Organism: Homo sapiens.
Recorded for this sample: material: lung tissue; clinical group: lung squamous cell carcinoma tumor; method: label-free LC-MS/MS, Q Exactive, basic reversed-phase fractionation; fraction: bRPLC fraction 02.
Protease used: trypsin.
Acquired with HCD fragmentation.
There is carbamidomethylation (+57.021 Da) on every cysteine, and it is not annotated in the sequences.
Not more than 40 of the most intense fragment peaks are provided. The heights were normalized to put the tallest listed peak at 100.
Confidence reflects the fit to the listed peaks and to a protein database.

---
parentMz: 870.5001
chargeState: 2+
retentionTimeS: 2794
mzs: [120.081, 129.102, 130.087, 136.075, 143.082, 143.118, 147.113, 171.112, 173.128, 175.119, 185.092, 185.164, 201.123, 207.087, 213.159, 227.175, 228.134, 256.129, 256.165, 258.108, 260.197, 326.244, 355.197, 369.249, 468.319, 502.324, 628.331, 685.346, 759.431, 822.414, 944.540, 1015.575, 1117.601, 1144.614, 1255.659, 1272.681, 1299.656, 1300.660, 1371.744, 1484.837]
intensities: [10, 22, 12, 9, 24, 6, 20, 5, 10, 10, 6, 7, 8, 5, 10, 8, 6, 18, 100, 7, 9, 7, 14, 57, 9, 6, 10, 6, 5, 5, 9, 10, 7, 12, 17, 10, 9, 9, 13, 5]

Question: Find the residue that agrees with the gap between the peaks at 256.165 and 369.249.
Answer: Gap of 113.084 observed, consistent with residue mass 113.084 for leucine or isoleucine (L/I).

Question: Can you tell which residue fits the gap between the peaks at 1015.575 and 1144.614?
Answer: The match is glutamate (E): gap 129.039, residue mass 129.043.

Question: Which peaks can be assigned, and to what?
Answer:
y_1-18	129.102
y_1-17	130.087
b_1	143.082
y_1	147.113
int. LV-28	185.164
int. LV	213.159
int. IL	227.175
int. VQ	228.134
b_2	256.165
int. QE	258.108
y_2	260.197
int. ILV	326.244
b_3	369.249
b_4	468.319
y_4	502.324
y_11-17^2	628.331
y_6	759.431
y_8	944.540
y_9	1015.575
y_10	1144.614
y_11-17	1255.659
y_11	1272.681
y_12	1371.744
y_13	1484.837

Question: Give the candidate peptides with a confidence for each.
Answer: [+43.0058]-VILVQEAGKQEELIK - 0.99

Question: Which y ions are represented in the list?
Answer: y1, y2, y4, y6, y8, y9, y10, y11, y12 and y13.

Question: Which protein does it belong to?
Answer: Protein ECT2 (ECT2, Q9H8V3), residues 53 to 67.

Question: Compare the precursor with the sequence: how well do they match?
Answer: Since the calculated m/z is 870.4987, the error works out to +1.6 ppm.